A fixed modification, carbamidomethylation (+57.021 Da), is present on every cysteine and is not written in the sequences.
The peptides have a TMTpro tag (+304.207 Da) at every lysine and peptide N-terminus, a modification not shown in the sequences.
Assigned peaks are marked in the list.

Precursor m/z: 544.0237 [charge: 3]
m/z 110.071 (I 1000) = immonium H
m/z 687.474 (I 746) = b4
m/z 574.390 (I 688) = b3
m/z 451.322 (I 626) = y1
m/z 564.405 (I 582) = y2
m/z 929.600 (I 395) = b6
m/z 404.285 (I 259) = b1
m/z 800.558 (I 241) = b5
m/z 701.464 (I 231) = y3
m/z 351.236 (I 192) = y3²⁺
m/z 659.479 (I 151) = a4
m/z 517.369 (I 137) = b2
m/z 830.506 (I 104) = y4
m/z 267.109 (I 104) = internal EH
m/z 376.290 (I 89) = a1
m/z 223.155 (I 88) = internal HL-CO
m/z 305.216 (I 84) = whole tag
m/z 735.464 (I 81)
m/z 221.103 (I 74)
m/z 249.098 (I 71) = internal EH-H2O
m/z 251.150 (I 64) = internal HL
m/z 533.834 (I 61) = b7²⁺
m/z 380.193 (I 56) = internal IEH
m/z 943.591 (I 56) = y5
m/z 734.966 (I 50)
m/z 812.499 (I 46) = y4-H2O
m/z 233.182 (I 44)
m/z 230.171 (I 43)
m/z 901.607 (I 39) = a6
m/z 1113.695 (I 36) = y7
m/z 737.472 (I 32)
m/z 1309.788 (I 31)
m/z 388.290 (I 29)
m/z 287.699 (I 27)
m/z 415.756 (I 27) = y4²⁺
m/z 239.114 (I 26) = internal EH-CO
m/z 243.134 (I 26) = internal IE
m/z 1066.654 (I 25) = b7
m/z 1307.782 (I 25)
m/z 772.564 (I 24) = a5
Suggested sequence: VIGIIEHLK - 99%
Modifications: only the fixed ones
Molecular formula: C64[13C]14H134N14[15N]4O18
Calculated monoisotopic mass: 1629.0475 Da
Mass error: +1.1 ppm
Intensity explained: 93%
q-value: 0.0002
Protein's organism: Homo sapiens
Precursor neutral mass: 1629.049 Da

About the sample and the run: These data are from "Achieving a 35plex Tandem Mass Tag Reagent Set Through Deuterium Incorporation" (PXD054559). The sample derives from Homo sapiens. Recorded for this sample: material: cells. Protein cleavage by trypsin. The method of fragmentation was HCD.